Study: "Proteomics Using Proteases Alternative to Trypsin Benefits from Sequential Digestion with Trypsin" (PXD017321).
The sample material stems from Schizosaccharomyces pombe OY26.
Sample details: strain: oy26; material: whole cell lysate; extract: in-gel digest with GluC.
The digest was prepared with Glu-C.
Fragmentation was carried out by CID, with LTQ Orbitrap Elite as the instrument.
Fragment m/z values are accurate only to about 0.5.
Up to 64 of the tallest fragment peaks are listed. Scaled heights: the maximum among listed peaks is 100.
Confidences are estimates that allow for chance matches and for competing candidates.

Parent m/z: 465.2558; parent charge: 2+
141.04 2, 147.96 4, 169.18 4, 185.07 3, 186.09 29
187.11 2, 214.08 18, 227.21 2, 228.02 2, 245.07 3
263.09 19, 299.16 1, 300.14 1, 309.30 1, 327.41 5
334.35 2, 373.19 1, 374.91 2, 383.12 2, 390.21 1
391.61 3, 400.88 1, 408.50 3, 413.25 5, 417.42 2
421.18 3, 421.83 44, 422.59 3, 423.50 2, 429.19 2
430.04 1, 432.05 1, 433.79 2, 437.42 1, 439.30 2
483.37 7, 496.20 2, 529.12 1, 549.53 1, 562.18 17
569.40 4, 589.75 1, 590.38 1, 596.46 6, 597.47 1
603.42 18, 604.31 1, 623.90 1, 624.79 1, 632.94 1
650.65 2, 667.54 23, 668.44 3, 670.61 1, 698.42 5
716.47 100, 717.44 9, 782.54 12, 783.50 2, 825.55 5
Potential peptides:
- NVLRLADE (confidence 99%)
Mods: none
Calculated monoisotopic mass: 928.4978 Da
Precursor mass error: -0.8 ppm
Bonds covered: 7 of 7
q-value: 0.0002
Protein match: Eukaryotic translation initiation factor 3 subunit A (tif32, O74760)
Position in protein: 10-17
Organism: Schizosaccharomyces pombe
Observed mass: 928.497 Da
Order not shown by the fragments: none
Explained peaks: 716.47 y6; 186.09 a2; 667.54 b6; 263.09 y2; 603.42 y5; 214.08 b2; 782.54 b7; 717.44 y6+i; 483.37 b4; 596.46 b5; 327.41 b3; 698.42 y6-H2O; 245.07 y2-H2O; 668.44 b6+i; 408.50 y7(2+); 429.19 y4-H2O; 783.50 b7+i; 604.31 y5+i; 597.47 b5+i